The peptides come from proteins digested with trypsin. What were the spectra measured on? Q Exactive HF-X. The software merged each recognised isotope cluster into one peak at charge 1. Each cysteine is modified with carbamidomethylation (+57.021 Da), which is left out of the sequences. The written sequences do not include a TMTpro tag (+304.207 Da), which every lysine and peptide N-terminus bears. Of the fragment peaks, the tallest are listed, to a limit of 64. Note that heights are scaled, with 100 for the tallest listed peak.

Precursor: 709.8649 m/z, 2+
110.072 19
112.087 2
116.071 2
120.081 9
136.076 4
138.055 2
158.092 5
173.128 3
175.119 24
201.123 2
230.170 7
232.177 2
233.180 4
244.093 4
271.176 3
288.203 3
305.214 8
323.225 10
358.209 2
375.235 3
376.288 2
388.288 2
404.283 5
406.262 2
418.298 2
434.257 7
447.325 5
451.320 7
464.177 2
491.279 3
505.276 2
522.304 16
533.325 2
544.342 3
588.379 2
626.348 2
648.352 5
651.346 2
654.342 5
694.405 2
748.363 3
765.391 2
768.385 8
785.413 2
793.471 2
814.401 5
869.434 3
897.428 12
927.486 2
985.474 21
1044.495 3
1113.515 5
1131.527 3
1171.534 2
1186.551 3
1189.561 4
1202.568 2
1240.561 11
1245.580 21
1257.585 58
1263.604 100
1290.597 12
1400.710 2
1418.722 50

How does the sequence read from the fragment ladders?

In neutral form, the 2+ precursor at m/z 709.8649 has a mass of 1417.715 Da.

y ladder as read from the C-terminus, with water plus a proton (19.018) as the base:
y1 175.119: +156.101 = R
y2 288.203: +113.084 = L/I
y3 375.235: +87.032 = S
y4 522.304: +147.069 = F
y5 651.346: +129.042 = E
y6 765.391: +114.045 = N
y8 985.474: +220.083 = maybe G + Y; order not shown
Last y ion to MH+: 433.25 = E with the terminal +304.21

The b series is read from the N-terminus and starts from a proton (1.007):
b1 434.257: +433.250 = E with the terminal +304.21
b2 491.279: +57.022 = G
b3 654.342: +163.063 = Y
b4 768.385: +114.043 = N
b5 897.428: +129.043 = E
b6 1044.495: +147.067 = F
b7 1131.527: +87.032 = S
Step from the final b ion to the whole peptide (MH+ - H2O): 269.18 = maybe L/I + R; order not shown

So the match is EGYNEFSLR, and its mass works out to 1417.716 Da. The mass differences alone cannot distinguish L from I.

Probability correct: 0.99
Interpreted peaks:
imm(R-17)	112.087
imm(F)	120.081
imm(Y)	136.076
y1-17	158.092
y1	175.119
y2-17	271.176
y2	288.203
whole tag	305.214
y3-17	358.209
y3	375.235
a1	406.262
b1	434.257
int(GYNE)	464.177
b2	491.279
y4-17	505.276
y4	522.304
a3	626.348
y5	651.346
b3	654.342
y6-17	748.363
y6	765.391
b4	768.385
a5	869.434
b5	897.428
y8	985.474
b6	1044.495
b7-18	1113.515
b7	1131.527
precursor	1418.722